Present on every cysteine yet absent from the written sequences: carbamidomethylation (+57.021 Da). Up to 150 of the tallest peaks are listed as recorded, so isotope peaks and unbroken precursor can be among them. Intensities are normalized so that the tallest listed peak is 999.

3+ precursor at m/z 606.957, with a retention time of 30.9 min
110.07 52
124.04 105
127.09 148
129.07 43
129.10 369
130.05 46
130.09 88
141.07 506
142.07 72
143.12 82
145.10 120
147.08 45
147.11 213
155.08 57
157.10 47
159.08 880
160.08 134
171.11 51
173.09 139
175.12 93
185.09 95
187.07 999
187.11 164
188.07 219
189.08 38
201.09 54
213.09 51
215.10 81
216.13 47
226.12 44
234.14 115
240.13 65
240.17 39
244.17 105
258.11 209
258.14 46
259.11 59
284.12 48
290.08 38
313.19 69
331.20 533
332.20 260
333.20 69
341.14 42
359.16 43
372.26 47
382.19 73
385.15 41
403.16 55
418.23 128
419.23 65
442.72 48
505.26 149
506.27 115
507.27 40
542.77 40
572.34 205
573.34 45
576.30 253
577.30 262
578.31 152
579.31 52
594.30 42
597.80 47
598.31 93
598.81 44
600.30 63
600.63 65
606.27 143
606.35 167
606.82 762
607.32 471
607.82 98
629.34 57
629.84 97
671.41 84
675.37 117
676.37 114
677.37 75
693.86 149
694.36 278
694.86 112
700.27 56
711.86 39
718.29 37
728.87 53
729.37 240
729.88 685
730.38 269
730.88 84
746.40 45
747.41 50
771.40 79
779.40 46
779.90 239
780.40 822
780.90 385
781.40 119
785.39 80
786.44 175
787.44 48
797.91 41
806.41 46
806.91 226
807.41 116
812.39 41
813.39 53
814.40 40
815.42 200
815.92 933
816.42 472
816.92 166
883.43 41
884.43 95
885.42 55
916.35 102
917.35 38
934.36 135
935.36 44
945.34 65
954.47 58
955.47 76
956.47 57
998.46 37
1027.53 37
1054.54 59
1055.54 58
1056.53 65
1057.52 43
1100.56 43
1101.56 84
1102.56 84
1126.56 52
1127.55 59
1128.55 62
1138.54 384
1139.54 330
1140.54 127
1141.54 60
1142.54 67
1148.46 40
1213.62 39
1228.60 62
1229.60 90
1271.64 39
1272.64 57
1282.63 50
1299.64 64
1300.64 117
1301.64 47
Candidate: ESKDEETN(deam)VDVAEKPK
Confidence: 85%
Mods: deamidation on N8 | Calculated monoisotopic mass: 1817.8531 Da | Matched intensity: 10% | Backbone bonds with an ion: 9 of 15 | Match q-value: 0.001 | Source protein: Monocarboxylate transporter 1 (SLC16A1, Q3MHW6) | Position in protein: 461-476 | Protein's organism: Bos taurus | Precursor neutral mass: 1817.849 Da
Peak annotations:
y1 147.11
y2 244.17
y3 372.26
y5 572.34
y6 671.41
y7 786.44
b3(2+) 173.09
b6 718.29
b8 934.36
b10 1148.46
y1-H2O 129.10
y1-NH3 130.09
y10-NH3(2+) 542.77
b6-H2O 700.27
b8-H2O 916.35
y5 13C 573.34
y7 13C 787.44
b8-H2O 13C 917.35
b8 13C 935.36

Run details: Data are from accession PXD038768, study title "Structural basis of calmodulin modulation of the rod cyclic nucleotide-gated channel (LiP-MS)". Species: Bos taurus. Experimental condition: material: rod outer segment membranes. Enzyme: trypsin. Instrument: Orbitrap Exploris 480, HCD.